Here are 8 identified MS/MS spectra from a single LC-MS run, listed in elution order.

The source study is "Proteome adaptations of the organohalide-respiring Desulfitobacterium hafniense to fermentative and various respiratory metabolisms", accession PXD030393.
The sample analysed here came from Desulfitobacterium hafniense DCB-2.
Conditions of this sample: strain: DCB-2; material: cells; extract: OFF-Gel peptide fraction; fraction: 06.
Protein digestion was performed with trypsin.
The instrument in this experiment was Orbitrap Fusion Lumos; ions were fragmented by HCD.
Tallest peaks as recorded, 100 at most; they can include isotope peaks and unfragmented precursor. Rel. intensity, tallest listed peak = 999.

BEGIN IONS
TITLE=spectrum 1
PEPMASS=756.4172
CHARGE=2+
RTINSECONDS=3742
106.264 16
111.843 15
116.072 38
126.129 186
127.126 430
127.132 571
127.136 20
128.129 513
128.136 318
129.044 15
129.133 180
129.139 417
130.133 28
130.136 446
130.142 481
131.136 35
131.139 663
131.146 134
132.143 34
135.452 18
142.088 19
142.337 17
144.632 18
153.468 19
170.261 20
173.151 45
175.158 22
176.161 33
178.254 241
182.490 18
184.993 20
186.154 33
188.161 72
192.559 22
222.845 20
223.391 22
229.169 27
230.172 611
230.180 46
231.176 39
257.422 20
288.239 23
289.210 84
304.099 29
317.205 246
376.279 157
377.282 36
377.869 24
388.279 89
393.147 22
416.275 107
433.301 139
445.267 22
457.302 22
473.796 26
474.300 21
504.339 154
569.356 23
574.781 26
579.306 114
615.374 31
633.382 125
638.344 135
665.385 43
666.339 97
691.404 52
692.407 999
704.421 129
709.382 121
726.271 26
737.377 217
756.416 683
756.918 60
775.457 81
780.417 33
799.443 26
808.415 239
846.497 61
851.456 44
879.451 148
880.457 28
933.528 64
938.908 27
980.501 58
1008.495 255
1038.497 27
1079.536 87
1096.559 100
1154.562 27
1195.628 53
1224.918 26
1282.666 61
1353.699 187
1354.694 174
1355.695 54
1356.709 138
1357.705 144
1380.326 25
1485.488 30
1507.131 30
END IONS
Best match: (+229.16)-SVM(+31.99)SAAAEAGK(+229.16) - 0.90
Molecular formula: C57[13C]8H112N14[15N]2O22S
Matched intensity: 74%
Taxon: Desulfitobacterium hafniense
Order taken from the database: none
Assigned peaks:
  376.279 y1
  433.301 y2
  504.339 y3
  633.382 y4
  704.421 y5
  775.457 y6
  846.497 y7
  933.528 y8
  1096.559 y9
  1195.628 y10
  317.205 b1
  416.275 b2
  579.306 b3
  666.339 b4
  737.377 b5
  808.415 b6
  879.451 b7
  1008.495 b8
  1079.536 b9
  615.374 y4-18
  289.210 a1
  388.279 a2
  638.344 a4
  709.382 a5
  780.417 a6
  851.456 a7
  980.501 a8
  756.416 prec^2
  393.147 int. M(+31.99)SAA
  230.172 tag ion
  126.129 reporter
  127.126 reporter
  127.132 reporter
  127.136 reporter
  128.129 reporter
  128.136 reporter
  129.133 reporter
  129.139 reporter
  130.133 reporter
  130.136 reporter
  130.142 reporter
  131.136 reporter
  131.139 reporter
  131.146 reporter
  132.143 reporter 13C
  231.176 tag ion 13C
  377.282 y1 13C
  756.918 prec^2 13C
  880.457 b7 13C

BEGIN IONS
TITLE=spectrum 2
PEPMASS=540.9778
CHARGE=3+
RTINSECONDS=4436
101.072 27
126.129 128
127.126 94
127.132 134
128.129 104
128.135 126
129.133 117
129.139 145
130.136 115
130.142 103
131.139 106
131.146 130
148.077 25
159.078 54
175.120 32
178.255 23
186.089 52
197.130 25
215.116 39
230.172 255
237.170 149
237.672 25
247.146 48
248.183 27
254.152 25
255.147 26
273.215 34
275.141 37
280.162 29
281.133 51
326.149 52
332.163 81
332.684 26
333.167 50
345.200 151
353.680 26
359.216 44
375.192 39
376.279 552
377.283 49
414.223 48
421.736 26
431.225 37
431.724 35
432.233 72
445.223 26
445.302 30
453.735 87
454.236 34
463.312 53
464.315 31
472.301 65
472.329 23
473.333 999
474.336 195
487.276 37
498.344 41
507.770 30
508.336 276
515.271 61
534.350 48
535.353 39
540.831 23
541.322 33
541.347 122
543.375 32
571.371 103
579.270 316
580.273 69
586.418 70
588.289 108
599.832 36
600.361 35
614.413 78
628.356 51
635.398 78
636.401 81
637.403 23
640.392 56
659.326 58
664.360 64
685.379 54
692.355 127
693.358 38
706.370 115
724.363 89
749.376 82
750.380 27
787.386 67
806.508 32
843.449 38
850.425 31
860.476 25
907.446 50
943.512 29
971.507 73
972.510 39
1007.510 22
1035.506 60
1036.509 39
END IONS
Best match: (+229.16)-N(+0.98)SM(+15.99)IGTGQLPK(+229.16) - 0.99
Molecular formula: C64[13C]8H123N15[15N]2O22S
Matched intensity: 65%
Taxon: Desulfitobacterium hafniense
Order taken from the database: none
Assigned peaks:
  376.279 y1
  473.333 y2
  237.170 y2^2
  586.418 y3
  345.200 b1
  432.233 b2
  579.270 b3
  692.355 b4
  749.376 b5
  850.425 b6
  907.446 b7
  1035.506 b8
  414.223 b2-18
  515.271 b3-64
  628.356 b4-64
  685.379 b5-64
  843.449 b7-64
  971.507 b8-64
  664.360 a4
  1007.510 a8
  159.078 int. GT
  186.089 int. GQ
  101.072 immonium Q
  230.172 tag ion
  126.129 reporter
  127.126 reporter
  127.132 reporter
  128.129 reporter
  128.135 reporter
  129.133 reporter
  129.139 reporter
  130.136 reporter
  130.142 reporter
  131.139 reporter
  131.146 reporter
  237.672 y2^2 13C
  377.283 y1 13C
  474.336 y2 13C
  580.273 b3 13C
  693.358 b4 13C
  750.380 b5 13C
  972.510 b8-64 13C
  1036.509 b8 13C

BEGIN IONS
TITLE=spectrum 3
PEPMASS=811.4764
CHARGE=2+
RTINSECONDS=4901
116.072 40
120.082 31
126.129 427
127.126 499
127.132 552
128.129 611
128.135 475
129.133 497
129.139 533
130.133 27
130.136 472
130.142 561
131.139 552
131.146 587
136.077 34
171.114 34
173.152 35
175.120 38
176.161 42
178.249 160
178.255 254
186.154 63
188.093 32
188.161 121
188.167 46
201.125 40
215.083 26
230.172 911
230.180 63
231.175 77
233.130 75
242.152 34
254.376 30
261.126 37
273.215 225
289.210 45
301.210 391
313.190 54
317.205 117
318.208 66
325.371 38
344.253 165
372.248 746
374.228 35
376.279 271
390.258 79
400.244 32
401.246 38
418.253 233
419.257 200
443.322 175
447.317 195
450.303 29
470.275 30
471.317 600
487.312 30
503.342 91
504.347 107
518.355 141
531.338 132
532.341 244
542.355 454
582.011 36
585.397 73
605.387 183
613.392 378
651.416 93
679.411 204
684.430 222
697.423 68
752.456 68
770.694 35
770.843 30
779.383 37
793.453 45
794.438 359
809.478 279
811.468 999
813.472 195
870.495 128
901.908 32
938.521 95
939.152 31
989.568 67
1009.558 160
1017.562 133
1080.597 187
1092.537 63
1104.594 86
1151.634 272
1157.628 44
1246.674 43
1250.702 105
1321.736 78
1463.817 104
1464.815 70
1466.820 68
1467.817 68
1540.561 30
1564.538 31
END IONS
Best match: (+229.16)-AAVAAAEGFSAAK(+229.16) - 0.99
Molecular formula: C67[13C]8H122N16[15N]2O21
Matched intensity: 72%
Taxon: Desulfitobacterium hafniense
Order taken from the database: none
Assigned peaks:
  376.279 y1
  447.317 y2
  518.355 y3
  605.387 y4
  752.456 y5
  809.478 y6
  938.521 y7
  1009.558 y8
  1080.597 y9
  1151.634 y10
  1250.702 y11
  1321.736 y12
  301.210 b1
  372.248 b2
  471.317 b3
  542.355 b4
  613.392 b5
  684.430 b6
  813.472 b7
  870.495 b8
  1017.562 b9
  1104.594 b10
  1246.674 b12
  1157.628 b11-18
  273.215 a1
  344.253 a2
  443.322 a3
  585.397 a5
  989.568 a9
  171.114 int. AV
  242.152 int. AVA
  313.190 int. AVAA
  120.082 immonium F
  230.172 tag ion
  126.129 reporter
  127.126 reporter
  127.132 reporter
  128.129 reporter
  128.135 reporter
  129.133 reporter
  129.139 reporter
  130.133 reporter
  130.136 reporter
  130.142 reporter
  131.139 reporter
  131.146 reporter
  231.175 tag ion 13C

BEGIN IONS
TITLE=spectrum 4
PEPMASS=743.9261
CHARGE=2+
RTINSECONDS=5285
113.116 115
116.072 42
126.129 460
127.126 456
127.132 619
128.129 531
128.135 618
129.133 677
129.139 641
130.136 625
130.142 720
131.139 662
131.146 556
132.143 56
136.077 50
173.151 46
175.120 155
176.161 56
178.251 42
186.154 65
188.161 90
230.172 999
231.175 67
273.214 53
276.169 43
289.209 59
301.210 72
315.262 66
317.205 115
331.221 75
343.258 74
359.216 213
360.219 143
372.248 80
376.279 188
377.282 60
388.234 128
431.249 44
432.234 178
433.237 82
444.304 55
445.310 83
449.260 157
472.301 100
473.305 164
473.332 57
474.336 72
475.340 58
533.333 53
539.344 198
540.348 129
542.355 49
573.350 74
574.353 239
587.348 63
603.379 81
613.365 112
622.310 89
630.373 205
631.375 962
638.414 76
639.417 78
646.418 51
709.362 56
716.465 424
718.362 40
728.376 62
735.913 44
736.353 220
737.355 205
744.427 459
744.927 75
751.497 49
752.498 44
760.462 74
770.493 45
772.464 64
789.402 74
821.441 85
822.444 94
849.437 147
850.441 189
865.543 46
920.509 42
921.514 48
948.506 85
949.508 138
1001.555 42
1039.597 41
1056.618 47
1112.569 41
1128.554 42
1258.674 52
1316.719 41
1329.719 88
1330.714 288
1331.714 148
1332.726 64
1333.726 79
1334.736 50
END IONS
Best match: (+229.16)-SDW(+3.99)NLVYK(+229.16) - 0.90
Molecular formula: C63[13C]8H109N13[15N]2O19
Matched intensity: 58%
Taxon: Desulfitobacterium hafniense
Order taken from the database: none
Assigned peaks:
  376.279 y1
  539.344 y2
  638.414 y3
  751.497 y4
  865.543 y5
  317.205 b1
  432.234 b2
  622.310 b3
  736.353 b4
  849.437 b5
  948.506 b6
  289.209 a1
  821.441 a5
  920.509 a6
  136.077 immonium Y
  230.172 tag ion
  126.129 reporter
  127.126 reporter
  127.132 reporter
  128.129 reporter
  128.135 reporter
  129.133 reporter
  129.139 reporter
  130.136 reporter
  130.142 reporter
  131.139 reporter
  131.146 reporter
  132.143 reporter 13C
  231.175 tag ion 13C
  377.282 y1 13C
  433.237 b2 13C
  540.348 y2 13C
  737.355 b4 13C
  752.498 y4 13C
  921.514 a6 13C

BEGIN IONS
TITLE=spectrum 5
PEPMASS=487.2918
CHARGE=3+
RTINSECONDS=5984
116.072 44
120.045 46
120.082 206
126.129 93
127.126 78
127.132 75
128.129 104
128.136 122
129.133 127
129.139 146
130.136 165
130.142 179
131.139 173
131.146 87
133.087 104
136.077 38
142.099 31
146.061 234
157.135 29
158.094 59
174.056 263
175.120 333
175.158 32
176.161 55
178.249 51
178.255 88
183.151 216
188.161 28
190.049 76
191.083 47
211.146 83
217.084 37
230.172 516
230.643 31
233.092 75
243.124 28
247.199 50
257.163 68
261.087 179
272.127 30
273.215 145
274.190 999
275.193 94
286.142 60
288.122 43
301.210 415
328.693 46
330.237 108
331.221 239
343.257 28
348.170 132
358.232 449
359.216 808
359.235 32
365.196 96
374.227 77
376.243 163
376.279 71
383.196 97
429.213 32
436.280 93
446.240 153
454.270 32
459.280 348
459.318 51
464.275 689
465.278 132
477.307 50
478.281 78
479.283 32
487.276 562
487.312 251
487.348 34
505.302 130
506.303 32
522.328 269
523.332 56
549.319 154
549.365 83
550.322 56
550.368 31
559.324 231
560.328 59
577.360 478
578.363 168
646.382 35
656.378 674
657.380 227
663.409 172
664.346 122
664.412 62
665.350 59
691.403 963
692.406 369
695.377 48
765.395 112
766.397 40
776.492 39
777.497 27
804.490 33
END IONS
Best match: (+229.16)-AYLNIPLGDVR - 0.99
Molecular formula: C64[13C]4H111N16[15N]O18
Matched intensity: 59%
Taxon: Desulfitobacterium hafniense
Order taken from the database: G8-D9
Assigned peaks:
  175.120 y1
  274.190 y2
  446.240 y4
  559.324 y5
  656.378 y6
  328.693 y6^2
  301.210 b1
  464.275 b2
  577.360 b3
  691.403 b4
  804.490 b5
  158.094 y1-17
  257.163 y2-17
  429.213 y4-17
  273.215 a1
  436.280 a2
  549.365 a3
  663.409 a4
  776.492 a5
  183.151 int. IP-28
  211.146 int. IP
  272.127 int. GDV
  286.142 int. LGD
  383.196 int. PLGD
  136.077 immonium Y
  230.172 tag ion
  126.129 reporter
  127.126 reporter
  127.132 reporter
  128.129 reporter
  128.136 reporter
  129.133 reporter
  129.139 reporter
  130.136 reporter
  130.142 reporter
  131.139 reporter
  131.146 reporter
  275.193 y2 13C
  465.278 b2 13C
  550.368 a3 13C
  560.328 y5 13C
  578.363 b3 13C
  657.380 y6 13C
  664.412 a4 13C
  692.406 b4 13C
  777.497 a5 13C

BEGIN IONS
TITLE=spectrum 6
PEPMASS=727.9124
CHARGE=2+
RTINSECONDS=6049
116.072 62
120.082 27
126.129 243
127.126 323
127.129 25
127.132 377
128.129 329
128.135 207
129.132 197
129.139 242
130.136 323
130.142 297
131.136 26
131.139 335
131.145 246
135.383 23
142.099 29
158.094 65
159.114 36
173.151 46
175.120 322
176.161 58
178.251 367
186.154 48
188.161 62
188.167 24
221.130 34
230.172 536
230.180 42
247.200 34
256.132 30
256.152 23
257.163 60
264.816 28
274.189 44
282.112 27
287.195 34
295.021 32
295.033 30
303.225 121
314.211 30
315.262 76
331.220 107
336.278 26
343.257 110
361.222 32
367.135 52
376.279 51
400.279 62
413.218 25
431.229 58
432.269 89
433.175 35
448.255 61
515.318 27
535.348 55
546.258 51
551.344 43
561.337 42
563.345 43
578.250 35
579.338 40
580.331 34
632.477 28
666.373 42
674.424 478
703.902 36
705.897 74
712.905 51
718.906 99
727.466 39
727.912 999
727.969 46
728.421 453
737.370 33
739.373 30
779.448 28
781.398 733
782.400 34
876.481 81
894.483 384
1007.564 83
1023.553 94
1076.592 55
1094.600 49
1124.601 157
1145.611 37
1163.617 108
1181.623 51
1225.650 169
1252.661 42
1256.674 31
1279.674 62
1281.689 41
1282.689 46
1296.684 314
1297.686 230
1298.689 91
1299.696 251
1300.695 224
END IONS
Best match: (+229.16)-TTFSDLISSVR - 0.99
Molecular formula: C61[13C]4H108N15[15N]O21
Matched intensity: 67%
Taxon: Desulfitobacterium hafniense
Order taken from the database: none
Assigned peaks:
  175.120 y1
  274.189 y2
  361.222 y3
  448.255 y4
  561.337 y5
  674.424 y6
  876.481 y8
  1023.553 y9
  1124.601 y10
  331.220 b1
  432.269 b2
  579.338 b3
  666.373 b4
  781.398 b5
  894.483 b6
  1007.564 b7
  1094.600 b8
  1181.623 b9
  158.094 y1-17
  257.163 y2-17
  431.229 y4-17
  1076.592 b8-18
  1163.617 b9-18
  303.225 a1
  551.344 a3
  718.906 prec-18^2
  727.912 prec^2
  314.211 int. LIS
  120.082 immonium F
  230.172 tag ion
  126.129 reporter
  127.126 reporter
  127.129 reporter
  127.132 reporter
  128.129 reporter
  128.135 reporter
  129.132 reporter
  129.139 reporter
  130.136 reporter
  130.142 reporter
  131.136 reporter
  131.139 reporter
  131.145 reporter
  782.400 b5 13C

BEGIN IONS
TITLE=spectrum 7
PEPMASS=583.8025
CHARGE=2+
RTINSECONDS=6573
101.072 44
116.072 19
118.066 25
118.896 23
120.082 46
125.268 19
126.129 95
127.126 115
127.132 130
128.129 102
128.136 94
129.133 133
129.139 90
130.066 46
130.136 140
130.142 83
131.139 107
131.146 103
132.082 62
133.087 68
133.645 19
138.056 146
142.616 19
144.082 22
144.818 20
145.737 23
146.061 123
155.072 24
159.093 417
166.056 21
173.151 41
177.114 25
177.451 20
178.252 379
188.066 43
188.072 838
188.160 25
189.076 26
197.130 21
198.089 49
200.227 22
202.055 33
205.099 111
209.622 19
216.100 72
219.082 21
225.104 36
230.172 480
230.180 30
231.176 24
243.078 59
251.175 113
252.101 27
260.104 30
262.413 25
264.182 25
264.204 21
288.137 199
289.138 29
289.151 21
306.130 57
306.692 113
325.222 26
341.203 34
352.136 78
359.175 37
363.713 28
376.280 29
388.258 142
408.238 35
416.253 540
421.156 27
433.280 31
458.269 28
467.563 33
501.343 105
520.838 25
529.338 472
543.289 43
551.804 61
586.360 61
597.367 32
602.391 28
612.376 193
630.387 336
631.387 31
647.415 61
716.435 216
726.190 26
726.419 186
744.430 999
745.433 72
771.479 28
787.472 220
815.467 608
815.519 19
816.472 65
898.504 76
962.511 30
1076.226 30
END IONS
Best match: (+229.16)-WITNAM(+15.99)W - 0.99
Molecular formula: C52[13C]4H80N11[15N]O13S
Matched intensity: 67%
Taxon: Desulfitobacterium hafniense
Order taken from the database: none
Assigned peaks:
  205.099 y1
  352.136 y2
  416.253 b1
  529.338 b2
  630.387 b3
  744.430 b4
  815.467 b5
  962.511 b6
  288.137 y2-64
  359.175 y3-64
  612.376 b3-18
  726.419 b4-18
  898.504 b6-64
  388.258 a1
  501.343 a2
  602.391 a3
  716.435 a4
  787.472 a5
  551.804 prec-64^2
  198.089 int. TN-18
  216.100 int. TN
  219.082 int. AM(+15.99)
  159.093 immonium W
  230.172 tag ion
  126.129 reporter
  127.126 reporter
  127.132 reporter
  128.129 reporter
  128.136 reporter
  129.133 reporter
  129.139 reporter
  130.136 reporter
  130.142 reporter
  131.139 reporter
  131.146 reporter
  231.176 tag ion 13C
  289.138 y2-64 13C
  631.387 b3 13C
  745.433 b4 13C
  816.472 b5 13C

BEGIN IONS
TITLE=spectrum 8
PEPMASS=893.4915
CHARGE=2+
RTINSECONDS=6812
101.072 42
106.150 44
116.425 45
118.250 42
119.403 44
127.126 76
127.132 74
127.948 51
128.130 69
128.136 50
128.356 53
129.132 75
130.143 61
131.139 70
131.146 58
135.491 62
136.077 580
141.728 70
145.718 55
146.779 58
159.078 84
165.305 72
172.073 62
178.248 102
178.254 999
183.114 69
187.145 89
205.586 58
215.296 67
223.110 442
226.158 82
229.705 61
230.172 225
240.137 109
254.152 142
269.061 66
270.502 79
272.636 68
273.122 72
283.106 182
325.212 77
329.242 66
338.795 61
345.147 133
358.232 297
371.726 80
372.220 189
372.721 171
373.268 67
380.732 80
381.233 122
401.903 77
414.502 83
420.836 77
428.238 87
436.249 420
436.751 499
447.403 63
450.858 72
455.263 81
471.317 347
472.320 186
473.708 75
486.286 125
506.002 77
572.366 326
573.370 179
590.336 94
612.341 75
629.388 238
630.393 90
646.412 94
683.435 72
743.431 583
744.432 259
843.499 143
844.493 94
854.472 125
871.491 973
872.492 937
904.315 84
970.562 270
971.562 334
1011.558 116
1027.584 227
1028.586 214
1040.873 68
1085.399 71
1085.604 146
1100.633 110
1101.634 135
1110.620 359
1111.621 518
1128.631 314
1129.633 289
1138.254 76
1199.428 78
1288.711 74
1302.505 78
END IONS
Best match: (+229.16)-QLTGNQVGTLLSYY - 0.99
Molecular formula: C78[13C]4H129N18[15N]O25
Matched intensity: 50%
Taxon: Desulfitobacterium hafniense
Order taken from the database: L10-S12
Assigned peaks:
  345.147 y2
  358.232 b1
  471.317 b2
  572.366 b3
  629.388 b4
  743.431 b5
  871.491 b6
  970.562 b7
  1027.584 b8
  1128.631 b9
  854.472 b6-17
  1110.620 b9-18
  843.499 a6
  1100.633 a9
  273.122 int. TGN
  101.072 immonium Q
  136.077 immonium Y
  230.172 tag ion
  127.126 reporter
  127.132 reporter
  128.130 reporter
  128.136 reporter
  129.132 reporter
  130.143 reporter
  131.139 reporter
  131.146 reporter
  472.320 b2 13C
  573.370 b3 13C
  630.393 b4 13C
  744.432 b5 13C
  872.492 b6 13C
  1028.586 b8 13C
  1101.634 a9 13C
  1129.633 b9 13C